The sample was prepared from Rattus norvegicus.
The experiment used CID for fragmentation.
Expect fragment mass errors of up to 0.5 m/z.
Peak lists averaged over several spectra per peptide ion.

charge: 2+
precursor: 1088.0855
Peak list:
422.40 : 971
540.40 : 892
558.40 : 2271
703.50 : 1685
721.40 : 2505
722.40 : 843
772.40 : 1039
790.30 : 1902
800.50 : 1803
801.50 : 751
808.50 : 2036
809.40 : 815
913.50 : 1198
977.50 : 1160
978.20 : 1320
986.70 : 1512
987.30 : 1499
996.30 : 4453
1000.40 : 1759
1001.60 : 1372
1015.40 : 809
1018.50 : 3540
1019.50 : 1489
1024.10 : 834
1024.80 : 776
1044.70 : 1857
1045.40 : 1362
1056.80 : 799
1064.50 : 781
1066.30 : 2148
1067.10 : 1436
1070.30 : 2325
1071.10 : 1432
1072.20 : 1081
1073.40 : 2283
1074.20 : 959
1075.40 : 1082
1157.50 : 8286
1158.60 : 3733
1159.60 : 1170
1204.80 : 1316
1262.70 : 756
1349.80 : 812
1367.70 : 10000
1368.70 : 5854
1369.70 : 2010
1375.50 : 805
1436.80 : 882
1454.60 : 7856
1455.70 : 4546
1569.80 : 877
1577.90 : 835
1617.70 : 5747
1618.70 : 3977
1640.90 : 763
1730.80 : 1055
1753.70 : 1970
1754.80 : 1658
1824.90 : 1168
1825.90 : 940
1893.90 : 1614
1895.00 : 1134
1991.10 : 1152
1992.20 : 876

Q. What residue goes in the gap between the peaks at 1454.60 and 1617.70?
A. The gap comes to 163.10. The residue that fits is tyrosine (Y), residue mass 163.06.

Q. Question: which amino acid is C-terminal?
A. K, lysine.

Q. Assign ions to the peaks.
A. 422.40 (y4), 800.50 (y8), 913.50 (y9 +L), 1157.50 (y11 +PF), 1367.70 (y13 +PI), 1454.60 (y14 +S), 1617.70 (y15 +Y), 1730.80 (y16 +I), 1893.90 (y17 +Y), 1991.10 (y18 +P), 996.30 (y18++), 1044.70 (y19++ +P), 558.40 (b5), 721.40 (b6 +Y), 808.50 (b7 +S), 1018.50 (b9 +PI), 1262.70 (b11 +PF), 1375.50 (b12 +L), 1569.80 (b14 +GH), 1640.90 (b15 +A), 1753.70 (b16 +I), 1824.90 (b17 +A), 1436.80 (y14-H2O), 540.40 (b5-H2O), 790.30 (b7-H2O), 1000.40 (b9-H2O), 722.40 (b6 iso1), 801.50 (y8 iso1), 809.40 (b7 iso1), 1001.60 (b9-H2O iso1), 1019.50 (b9 iso1), 1158.60 (y11 iso1), 1368.70 (y13 iso1), 1455.70 (y14 iso1), 1618.70 (y15 iso1), 1754.80 (b16 iso1), 1825.90 (b17 iso1), 1895.00 (y17 iso1), 1992.20 (y18 iso1)

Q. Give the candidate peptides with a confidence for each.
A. SPPYIYSPIPFLGHAIAFGK [99%]

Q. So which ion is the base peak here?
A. The ion y13 accounts for m/z 1367.70: the last 13 residues (PIPFLGHAIAFGK), charge 1+.

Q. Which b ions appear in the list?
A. b5, b6, b7, b9, b11, b12, b14, b15, b16 and b17.